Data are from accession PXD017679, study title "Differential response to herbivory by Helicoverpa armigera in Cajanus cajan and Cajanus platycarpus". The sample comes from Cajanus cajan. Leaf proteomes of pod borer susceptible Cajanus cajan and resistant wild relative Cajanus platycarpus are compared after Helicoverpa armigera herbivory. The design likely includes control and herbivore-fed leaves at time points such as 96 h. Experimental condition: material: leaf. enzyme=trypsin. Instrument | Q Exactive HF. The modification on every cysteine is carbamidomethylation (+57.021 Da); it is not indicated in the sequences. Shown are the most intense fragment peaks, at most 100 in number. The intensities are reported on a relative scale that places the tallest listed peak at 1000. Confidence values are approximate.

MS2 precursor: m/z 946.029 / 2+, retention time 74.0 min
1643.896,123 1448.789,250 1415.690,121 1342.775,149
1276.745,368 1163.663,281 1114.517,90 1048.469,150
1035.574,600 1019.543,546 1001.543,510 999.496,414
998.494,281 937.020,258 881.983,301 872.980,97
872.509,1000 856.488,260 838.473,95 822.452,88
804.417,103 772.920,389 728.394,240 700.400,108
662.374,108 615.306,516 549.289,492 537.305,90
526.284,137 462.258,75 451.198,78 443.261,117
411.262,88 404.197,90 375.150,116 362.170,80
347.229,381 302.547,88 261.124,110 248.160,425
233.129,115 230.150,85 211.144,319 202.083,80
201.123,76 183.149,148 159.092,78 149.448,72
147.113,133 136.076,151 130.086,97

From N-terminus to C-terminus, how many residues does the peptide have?
Residue count: 18.

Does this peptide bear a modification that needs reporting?
None.

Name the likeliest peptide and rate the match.
  KSGGLGDLKYPLISDVTK: high, 99%

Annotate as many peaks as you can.
y1-NH3	130.086
imm(Y)	136.076
y1	147.113
int PL-CO	183.149
int IS	201.123
int SGG	202.083
int PL	211.144
y2-H2O	230.150
int YP-CO	233.129
y2	248.160
int YP	261.124
y3	347.229
int PLIS	411.262
b5	443.261
y4	462.258
int PLISD	526.284
y5	549.289
b7	615.306
y6	662.374
a8	700.400
b8	728.394
b15(2+)	772.920
b16(2+)	822.452
y16(2+)	838.473
b9	856.488
y8	872.509
b17(2+)	872.980
y17(2+)	881.983
p-H2O(2+)	937.020
b10-H2O	1001.543
b10	1019.543
y9	1035.574
y10	1163.663
y11	1276.745
b13	1342.775
y13	1448.789
b16	1643.896

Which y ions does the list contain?
y1, y2, y3, y4, y5, y6, y8, y9, y10, y11, y13, y16 and y17.

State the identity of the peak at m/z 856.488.
m/z 856.488 is due to b9, that is, the first 9 residues (KSGGLGDLK), charge 1+.

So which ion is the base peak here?
Ion y8 is the peak at m/z 872.509: the last 8 residues (PLISDVTK), charge 1+.

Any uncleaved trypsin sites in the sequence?
Yes; the enzyme missed 2, after K1 and K9.